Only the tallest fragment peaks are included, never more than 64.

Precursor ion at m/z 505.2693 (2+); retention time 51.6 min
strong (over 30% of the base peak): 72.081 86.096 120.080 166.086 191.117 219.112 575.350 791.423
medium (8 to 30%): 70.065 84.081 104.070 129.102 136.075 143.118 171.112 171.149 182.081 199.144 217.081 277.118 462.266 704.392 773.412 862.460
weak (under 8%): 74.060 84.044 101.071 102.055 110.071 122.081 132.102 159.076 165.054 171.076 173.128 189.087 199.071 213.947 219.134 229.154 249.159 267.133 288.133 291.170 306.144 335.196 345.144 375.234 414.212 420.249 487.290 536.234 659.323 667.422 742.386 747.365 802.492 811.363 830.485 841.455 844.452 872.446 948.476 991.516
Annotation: 132.10 y1 | 219.13 y2 | 375.23 y3 | 462.27 y4 | 575.35 y5 | 704.39 y6 | 791.42 y7 | 862.46 y8 | 219.11 b2 | 306.14 b3 | 773.41 y7-H2O | 844.45 y8-H2O | 288.13 b3-H2O | 191.12 a2 | 159.08 AS internal | 189.09 SE-CO internal | 199.07 SE-H2O internal | 217.08 SE internal | 84.04 immonium E-H2O | 86.10 immonium L/I | 102.06 immonium E | 120.08 immonium F
Best match: FASELSRSL (0.99)
Elemental formula: C44H72N12O15
Calculated monoisotopic mass: 1008.5240 Da
Explained intensity: 55%
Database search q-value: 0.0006
Neutral mass: 1008.524 Da

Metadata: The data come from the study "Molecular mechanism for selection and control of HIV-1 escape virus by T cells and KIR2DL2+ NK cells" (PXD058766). The study covers Homo sapiens and Human immunodeficiency virus 1. Conditions of this sample: strain: CD4.221-C*12:02; material: B lymphoblastoid cells; treatment: HIV-1 NL4-3 infection; genotype: virus wild type; time: 3 days post infection; extract: HLA class I peptides (W6/32 immunoprecipitation); fraction: odd fraction pool. A protease was not used on the sample before the peptides were measured. Source instrument: Q Exactive HF.